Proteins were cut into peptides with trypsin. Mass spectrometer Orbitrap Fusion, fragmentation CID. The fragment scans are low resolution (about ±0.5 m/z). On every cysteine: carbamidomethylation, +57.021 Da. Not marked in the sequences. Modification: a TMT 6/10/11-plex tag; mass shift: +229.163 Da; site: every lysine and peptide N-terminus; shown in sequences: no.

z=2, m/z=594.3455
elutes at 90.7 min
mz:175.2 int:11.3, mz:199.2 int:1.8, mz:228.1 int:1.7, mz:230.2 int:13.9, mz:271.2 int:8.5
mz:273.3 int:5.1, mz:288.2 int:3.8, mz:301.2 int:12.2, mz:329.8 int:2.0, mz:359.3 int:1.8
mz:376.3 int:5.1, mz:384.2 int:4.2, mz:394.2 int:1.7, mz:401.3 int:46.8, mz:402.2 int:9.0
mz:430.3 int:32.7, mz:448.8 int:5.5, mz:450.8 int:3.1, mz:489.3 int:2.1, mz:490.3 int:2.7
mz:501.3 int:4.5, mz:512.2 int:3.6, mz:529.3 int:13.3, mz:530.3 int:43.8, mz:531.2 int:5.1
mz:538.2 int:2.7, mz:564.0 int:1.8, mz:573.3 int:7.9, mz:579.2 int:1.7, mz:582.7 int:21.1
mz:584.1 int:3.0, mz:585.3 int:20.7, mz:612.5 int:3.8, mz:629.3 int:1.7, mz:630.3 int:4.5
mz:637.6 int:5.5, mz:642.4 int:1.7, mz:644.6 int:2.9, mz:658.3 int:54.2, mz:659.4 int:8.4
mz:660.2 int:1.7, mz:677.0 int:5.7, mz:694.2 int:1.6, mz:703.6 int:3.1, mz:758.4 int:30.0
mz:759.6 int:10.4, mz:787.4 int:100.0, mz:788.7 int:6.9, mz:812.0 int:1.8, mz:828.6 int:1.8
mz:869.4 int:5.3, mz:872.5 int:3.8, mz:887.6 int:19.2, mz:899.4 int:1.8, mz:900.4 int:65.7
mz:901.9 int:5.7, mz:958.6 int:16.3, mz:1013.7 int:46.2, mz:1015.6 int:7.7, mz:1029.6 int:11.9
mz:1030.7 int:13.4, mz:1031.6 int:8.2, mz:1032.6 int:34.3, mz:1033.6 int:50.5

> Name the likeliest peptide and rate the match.
AEVEEILR - 0.99

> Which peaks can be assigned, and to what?
y1 (175.2), y2-NH3 (271.2), a1 (273.3), y2 (288.2), b1 (301.2), y3-NH3 (384.2), y3 (401.3), b2 (430.3), a3 (501.3), b3 (529.3), y4 (530.3), y4 isotope (531.2), parent-H2O++ (585.3), a4 (630.3), b4 (658.3), y5 (659.4), y5 isotope (660.2), y6 (758.4), y6 isotope (759.6), b5 (787.4), y7-H2O (869.4), a6 (872.5), y7 (887.6), b6 (900.4), b7 (1013.7)

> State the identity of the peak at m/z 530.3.
Ion: y4. m/z: 530.3. Corresponds to the last 4 residues (EILR), charge 1+.

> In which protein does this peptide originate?
DEAD-box ATP-dependent RNA helicase 28 (PAPYR_582, A0ABQ8UTZ3), residues 380 to 387.

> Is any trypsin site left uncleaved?
None present.

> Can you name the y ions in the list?
y1, y2, y3, y4, y5, y6 and y7.